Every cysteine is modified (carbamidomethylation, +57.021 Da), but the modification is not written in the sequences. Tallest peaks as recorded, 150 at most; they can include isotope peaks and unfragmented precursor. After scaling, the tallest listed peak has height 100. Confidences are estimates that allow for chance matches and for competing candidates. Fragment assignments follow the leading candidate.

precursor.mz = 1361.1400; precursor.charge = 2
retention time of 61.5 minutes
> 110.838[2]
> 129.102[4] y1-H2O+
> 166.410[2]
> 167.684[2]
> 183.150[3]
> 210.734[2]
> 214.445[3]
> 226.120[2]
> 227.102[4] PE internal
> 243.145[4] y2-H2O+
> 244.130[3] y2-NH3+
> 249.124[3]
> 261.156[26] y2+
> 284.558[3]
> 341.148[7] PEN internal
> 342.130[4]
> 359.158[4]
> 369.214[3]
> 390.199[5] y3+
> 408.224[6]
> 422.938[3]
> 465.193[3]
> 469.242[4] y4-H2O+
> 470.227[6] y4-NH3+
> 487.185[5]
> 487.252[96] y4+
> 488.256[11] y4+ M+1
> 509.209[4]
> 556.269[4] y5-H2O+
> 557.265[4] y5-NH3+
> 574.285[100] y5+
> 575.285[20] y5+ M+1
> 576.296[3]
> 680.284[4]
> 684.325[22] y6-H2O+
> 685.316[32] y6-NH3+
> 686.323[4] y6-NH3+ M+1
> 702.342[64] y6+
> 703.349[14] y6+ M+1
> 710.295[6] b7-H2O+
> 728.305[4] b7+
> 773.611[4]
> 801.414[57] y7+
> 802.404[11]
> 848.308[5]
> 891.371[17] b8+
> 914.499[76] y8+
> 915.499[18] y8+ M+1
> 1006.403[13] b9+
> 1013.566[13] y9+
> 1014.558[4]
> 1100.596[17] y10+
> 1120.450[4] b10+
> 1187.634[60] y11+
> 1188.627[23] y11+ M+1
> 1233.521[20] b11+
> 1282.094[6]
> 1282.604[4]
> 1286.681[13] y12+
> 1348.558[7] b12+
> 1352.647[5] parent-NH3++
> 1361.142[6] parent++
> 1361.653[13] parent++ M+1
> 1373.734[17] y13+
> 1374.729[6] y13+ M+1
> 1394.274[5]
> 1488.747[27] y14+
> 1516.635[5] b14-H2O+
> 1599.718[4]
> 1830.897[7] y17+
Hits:
  [+42.0106]-GPLGCSNYDNLDSVSSVLVQSPENK [almost certain, 99%]
Share of listed intensity explained: 89%; Bond coverage: 17 of 24

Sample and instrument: Taxonomy: Homo sapiens. Fragmentation: HCD.